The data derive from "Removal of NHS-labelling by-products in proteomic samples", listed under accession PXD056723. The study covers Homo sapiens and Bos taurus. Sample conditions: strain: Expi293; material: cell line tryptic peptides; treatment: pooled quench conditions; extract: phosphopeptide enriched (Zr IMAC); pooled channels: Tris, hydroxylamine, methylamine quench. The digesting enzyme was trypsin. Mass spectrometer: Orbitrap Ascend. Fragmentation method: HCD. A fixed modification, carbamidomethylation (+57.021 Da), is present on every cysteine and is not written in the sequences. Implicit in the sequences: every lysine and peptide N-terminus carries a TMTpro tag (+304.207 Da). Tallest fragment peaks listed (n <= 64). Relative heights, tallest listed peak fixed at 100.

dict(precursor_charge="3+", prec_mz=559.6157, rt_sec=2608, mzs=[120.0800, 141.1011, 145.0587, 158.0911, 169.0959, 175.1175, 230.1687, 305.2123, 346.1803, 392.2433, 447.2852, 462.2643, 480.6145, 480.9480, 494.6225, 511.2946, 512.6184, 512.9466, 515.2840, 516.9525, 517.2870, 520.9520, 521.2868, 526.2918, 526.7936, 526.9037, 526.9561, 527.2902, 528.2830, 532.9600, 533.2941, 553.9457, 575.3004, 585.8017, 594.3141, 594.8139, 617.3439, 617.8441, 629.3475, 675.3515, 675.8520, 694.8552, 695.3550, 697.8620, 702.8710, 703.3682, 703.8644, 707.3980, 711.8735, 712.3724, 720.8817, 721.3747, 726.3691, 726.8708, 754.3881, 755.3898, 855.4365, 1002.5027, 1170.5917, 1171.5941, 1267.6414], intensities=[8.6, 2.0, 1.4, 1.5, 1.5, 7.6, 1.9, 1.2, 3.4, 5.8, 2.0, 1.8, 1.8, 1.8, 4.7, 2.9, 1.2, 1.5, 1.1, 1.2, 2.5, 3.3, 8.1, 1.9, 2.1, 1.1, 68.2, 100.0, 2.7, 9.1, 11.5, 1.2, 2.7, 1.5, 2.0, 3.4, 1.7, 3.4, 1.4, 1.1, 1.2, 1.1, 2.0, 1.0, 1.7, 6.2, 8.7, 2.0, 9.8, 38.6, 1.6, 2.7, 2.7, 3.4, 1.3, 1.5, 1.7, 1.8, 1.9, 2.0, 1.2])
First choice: SPAFTSRLS[+79.9663]GNR [medium]; alternatively SPAFTS[+79.9663]RLSGNR [very low]; alternatively SPAFT[+79.9663]SRLSGNR [very low]
The peaks do not settle the modification site.
Measured neutral mass: 1675.825 Da
Matched peaks under the best match:
y1+: 175.12
y3+: 346.18
b1+: 392.24
b4+: 707.40
b7++: 526.29
y1-NH3+: 158.09
y5-H3PO4+: 528.28
y11-H3PO4++: 594.31
b7-H2O++: 517.29
b9-H3PO4++: 617.34
b11-H3PO4++: 702.87
prec-H3PO4+++: 526.96
F immonium: 120.08
cleaved tag: 305.21
b7++ 13C: 526.79
prec-H3PO4+++ 13C: 527.29